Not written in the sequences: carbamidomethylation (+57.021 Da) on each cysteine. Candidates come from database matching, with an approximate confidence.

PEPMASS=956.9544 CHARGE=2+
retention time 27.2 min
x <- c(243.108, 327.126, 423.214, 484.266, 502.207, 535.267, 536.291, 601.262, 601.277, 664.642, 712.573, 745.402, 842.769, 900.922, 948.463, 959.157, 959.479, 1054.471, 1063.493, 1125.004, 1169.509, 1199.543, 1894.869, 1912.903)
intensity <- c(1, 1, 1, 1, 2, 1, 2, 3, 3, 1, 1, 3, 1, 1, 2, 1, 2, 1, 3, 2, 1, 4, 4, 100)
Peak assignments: 243.11 [b3]; 502.21 [b5]; 535.27 [y4]; 601.28 [b6]; 745.40 [y6]; 1199.54 [y10]; 1912.90 [prec]
Putative peptide: NGACVVIHSDDPIMTQR
P(correct): 0.90
Mods: only the fixed ones | Formula: C78H129N25O27S2 | Theoretical neutral mass: 1911.8931 Da | Mass error: +0.6 ppm | Bond coverage: 6 of 16 | Source protein: Imidazolonepropionase related amidohydrolase (CCNA_02050, A0A0H3C824) | Observed mass: 1911.894 Da

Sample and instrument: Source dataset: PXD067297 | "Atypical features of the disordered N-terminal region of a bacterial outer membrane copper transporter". Sample origin: Caulobacter vibrioides NA1000. Sample details: strain: NA1000; medium: PYE. Digestion protease: trypsin. Which instrument? timsTOF Pro.